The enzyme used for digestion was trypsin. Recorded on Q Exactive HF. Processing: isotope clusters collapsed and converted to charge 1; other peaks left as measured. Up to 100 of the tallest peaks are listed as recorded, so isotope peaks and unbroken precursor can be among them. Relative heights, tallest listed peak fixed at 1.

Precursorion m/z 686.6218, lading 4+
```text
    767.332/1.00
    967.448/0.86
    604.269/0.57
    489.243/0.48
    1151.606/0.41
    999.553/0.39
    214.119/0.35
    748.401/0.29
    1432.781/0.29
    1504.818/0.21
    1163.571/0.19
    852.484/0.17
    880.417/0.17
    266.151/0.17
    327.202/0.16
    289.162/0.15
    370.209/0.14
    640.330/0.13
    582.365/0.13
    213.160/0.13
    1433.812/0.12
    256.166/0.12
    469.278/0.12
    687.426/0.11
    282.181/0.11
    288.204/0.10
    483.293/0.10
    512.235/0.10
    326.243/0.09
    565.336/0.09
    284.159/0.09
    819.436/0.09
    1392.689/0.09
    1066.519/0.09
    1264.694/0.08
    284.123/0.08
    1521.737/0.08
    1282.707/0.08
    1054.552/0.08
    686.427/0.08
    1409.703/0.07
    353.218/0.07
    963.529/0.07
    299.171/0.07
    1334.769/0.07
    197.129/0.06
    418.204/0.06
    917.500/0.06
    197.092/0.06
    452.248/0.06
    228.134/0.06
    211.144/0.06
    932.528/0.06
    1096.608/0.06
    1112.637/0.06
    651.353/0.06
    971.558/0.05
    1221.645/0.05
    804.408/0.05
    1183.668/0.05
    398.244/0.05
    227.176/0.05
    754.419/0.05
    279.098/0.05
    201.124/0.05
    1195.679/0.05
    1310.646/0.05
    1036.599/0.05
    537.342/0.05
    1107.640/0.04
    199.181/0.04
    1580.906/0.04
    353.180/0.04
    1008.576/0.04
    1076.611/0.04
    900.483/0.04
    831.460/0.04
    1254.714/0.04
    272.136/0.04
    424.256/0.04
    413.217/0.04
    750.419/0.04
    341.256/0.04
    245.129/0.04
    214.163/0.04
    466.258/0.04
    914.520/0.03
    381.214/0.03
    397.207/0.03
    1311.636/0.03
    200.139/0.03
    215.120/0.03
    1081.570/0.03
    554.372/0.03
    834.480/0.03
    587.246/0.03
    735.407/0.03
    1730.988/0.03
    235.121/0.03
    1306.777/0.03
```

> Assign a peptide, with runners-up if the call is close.
VNLAALPADIDKIVFPVSIYDAENR (prob. 99%)

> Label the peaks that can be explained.
b2-NH3+ at 197.092, internal PV at 197.129, internal NL-CO at 200.139, internal SI at 201.124, internal LP at 211.144, internal IV at 213.160, b2+ at 214.119, internal IV isotope at 214.163, b2+ isotope at 215.120, internal NL at 228.134, internal FP at 245.129, internal LAA at 256.166, internal PVS-H2O at 266.151, y2-NH3+ at 272.136, internal YD at 279.098, internal ALP at 282.181, internal PAD at 284.123, internal PVS at 284.159, y2+ at 289.162, internal NLA at 299.171, b3+ at 327.202, internal KIV at 341.256, internal AALP at 353.218, internal NLAA at 370.209, b4-NH3+ at 381.214, internal LPAD at 397.207, b4+ at 398.244, y3+ at 418.204, b5-NH3+ at 452.248, b5+ at 469.278, y4+ at 489.243, internal PADID at 512.235, b6-NH3+ at 565.336, b6+ at 582.365, y5-NH3+ at 587.246, y5+ at 604.269, internal PADIDK at 640.330, y6+ at 767.332, y7+ at 880.417, b18++ at 932.528, y8+ at 967.448, y9+ at 1066.519, y19++ at 1081.570, y10+ at 1163.571, a13+ at 1306.777, y11+ at 1310.646, b13+ at 1334.769, y12-NH3+ at 1392.689, y12+ at 1409.703, b15+ at 1580.906

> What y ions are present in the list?
y2, y3, y4, y5, y6, y7, y8, y9, y10, y11, y12 and y19.

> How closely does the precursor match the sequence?
Against the calculated m/z of 686.6221, the error is -0.4 ppm.